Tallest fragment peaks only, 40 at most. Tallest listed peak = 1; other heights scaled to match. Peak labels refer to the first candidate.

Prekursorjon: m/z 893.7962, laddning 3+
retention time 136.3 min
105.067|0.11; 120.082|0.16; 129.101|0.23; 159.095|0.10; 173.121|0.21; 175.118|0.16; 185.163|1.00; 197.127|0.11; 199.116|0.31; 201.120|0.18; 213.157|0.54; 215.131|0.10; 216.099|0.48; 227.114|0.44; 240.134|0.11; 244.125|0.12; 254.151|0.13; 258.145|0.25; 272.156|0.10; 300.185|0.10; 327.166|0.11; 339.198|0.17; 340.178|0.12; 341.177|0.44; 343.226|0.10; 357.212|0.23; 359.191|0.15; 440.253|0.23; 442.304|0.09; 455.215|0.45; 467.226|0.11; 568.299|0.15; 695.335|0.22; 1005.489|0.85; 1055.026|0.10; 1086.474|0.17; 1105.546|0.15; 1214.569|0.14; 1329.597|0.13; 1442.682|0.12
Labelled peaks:
m/z 175.12: y1
m/z 467.23: y3
m/z 695.34: y5
m/z 1086.47: y8
m/z 1214.57: y9
m/z 1329.60: y10
m/z 1442.68: y11
m/z 1005.49: y16²⁺
m/z 1055.03: y17²⁺
m/z 1105.55: y18²⁺
m/z 213.16: b2
m/z 357.21: b4
m/z 185.16: a2
m/z 197.13: int. VP
m/z 240.13: int. LSG-H2O
m/z 258.15: int. LSG
m/z 359.19: int. SGIT
m/z 455.22: int. PELD
m/z 568.30: int. PELDI
m/z 120.08: immonium F
Top candidate: VLSGITVPELDILDKFEDVEYER
Confidence in the match: 99%
Formula: C121H191N27O41; Mass error: -0.9 ppm; Intensity explained: 58%; Organism: Solanum tuberosum; Stretches of unproven order: V1-L2, S3-G4, P8-I12, F16-D18, V19-E20, Y21-E22

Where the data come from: The sample was sourced from Solanum tuberosum. The sample: material: tuber tissue. Enzyme: trypsin. Run on Q Exactive.